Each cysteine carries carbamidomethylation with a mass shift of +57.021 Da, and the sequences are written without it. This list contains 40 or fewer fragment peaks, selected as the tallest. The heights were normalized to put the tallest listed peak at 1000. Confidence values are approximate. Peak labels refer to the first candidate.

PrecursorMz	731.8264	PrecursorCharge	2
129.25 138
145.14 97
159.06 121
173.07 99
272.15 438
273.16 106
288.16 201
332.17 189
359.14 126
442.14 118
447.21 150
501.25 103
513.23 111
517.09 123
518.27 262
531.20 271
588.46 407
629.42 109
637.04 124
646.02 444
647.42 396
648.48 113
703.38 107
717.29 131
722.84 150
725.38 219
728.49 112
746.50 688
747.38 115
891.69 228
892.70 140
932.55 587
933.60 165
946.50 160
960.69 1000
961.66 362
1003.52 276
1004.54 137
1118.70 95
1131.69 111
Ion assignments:
  332.17 y3 +GKK
  447.21 y4 +D
  518.27 y5 +A
  647.42 y6 +E
  746.50 y7 +V
  932.55 y8 +W
  1003.52 y9 +A
  1118.70 y10 +D
  588.46 y11(2+) +G
  646.02 y12(2+) +N[Deamidated]
  703.38 y13(2+) +D
  173.07 b2 +GD
  288.16 b3 +N[Deamidated]
  531.20 b6 +GDA
  717.29 b7 +W
  501.25 y5-NH3
  629.42 y6-H2O
  728.49 y7-H2O
  442.14 b5-H2O
  513.23 b6-H2O
  145.14 a2
  722.84 prec-H2O(2+)
  159.06 immonium W
  648.48 y6 iso1
  747.38 y7 iso1
  933.60 y8 iso1
  1004.54 y9 iso1
What it could be: {"GDN[Deamidated]GDAWVEADGKK": "99%"}
Mods: deamidation on N3; Bond coverage: 11 of 13; Source protein: Chaperone protein DnaK (dnaK, A9W6R7); Location: 96-109; Precursor neutral mass: 1461.638 Da; Residues the ladder does not order: G12-K14

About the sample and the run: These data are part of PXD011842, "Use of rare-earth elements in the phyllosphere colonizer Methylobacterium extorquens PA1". Taxon: Methylorubrum extorquens PA1. Recorded for this sample: strain: PA1; material: bacterial cells. Protein cleavage by trypsin. Note that the data were acquired on Orbitrap Fusion with HCD fragmentation. Fragment tolerance: 0.5 m/z.